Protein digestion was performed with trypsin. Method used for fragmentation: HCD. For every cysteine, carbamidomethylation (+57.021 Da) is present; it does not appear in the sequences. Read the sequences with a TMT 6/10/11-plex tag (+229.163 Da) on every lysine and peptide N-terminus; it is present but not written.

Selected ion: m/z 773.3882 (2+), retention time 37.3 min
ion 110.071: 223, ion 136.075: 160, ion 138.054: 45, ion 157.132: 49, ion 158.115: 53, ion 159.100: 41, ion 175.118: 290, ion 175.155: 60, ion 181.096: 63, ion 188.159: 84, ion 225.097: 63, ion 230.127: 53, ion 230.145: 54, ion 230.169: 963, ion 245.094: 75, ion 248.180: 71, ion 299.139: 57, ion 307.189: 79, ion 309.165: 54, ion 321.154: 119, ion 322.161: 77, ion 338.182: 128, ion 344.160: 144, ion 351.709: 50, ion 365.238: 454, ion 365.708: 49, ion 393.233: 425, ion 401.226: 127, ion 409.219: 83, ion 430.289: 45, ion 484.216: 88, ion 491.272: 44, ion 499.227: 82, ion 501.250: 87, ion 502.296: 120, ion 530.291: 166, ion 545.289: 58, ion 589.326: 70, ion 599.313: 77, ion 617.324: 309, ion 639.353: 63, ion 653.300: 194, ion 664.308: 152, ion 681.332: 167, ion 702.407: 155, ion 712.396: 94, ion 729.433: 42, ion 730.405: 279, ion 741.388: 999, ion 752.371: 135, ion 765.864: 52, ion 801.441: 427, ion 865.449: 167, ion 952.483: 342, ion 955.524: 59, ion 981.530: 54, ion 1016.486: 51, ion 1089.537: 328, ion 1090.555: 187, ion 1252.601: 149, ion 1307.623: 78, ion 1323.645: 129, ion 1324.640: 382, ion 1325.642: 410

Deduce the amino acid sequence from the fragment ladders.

Precursor neutral mass is 1544.762 Da (m/z 773.3882, charge state 2+).

From the C-terminus, the y series, with water plus one proton (19.018) as its origin:
y1 175.118: +156.100 = R
y2 338.182: +163.064 = Y
y3 501.250: +163.068 = Y
y? 1016.486: +515.236 = a gap of unknown composition
Gap between the last y ion and the whole peptide (MH+): 529.28 = a gap, perhaps H + Y, or N + W, after taking off the terminal +229.16

b ions, from the N-terminus, starting at a proton (1.007):
b1 393.233: +392.226 = Y with the terminal +229.16
b2 530.291: +137.058 = H
b3 617.324: +87.033 = S
b4 730.405: +113.081 = L/I
b5 801.441: +71.036 = A

b 801.441 plus y 501.250 differs from the neutral mass plus two protons by 244.09 = a gap, perhaps D + E, or M(+15.99) + P

Result: YHSLA<244.09>YYR, incomplete where a mass is shown. Leu and Ile weigh the same, so both are written L.

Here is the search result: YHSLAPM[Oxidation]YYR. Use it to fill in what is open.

- PM[Oxidation]: calculated 244.088, observed 244.09
Whole peptide: calculated 1544.765 Da, measured 1544.762.

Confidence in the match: 0.99
Peak labels: precursor-CH4SO++ 741.388; cleaved tag 230.169; a(1) 365.238; b(5) 801.441; b(1) 393.233; y(8)-CH4SO 952.483; b(3) 617.324; y(1) 175.118; b(4) 730.405; imm. H 110.071; y(7)-CH4SO 865.449; y(5)-CH4SO 681.332; b(2) 530.291; imm. Y 136.075; a(4) 702.407; y(6)-CH4SO 752.371; y(2) 338.182; b(5)++ 401.226; a(2) 502.296; y(2)-NH3 321.154; b(4)-H2O 712.396; y(3)-NH3 484.216; y(3) 501.250; int. HSLA 409.219; b(3)-H2O 599.313; a(3) 589.326; b(7)-CH4SO 981.530; y(8) 1016.486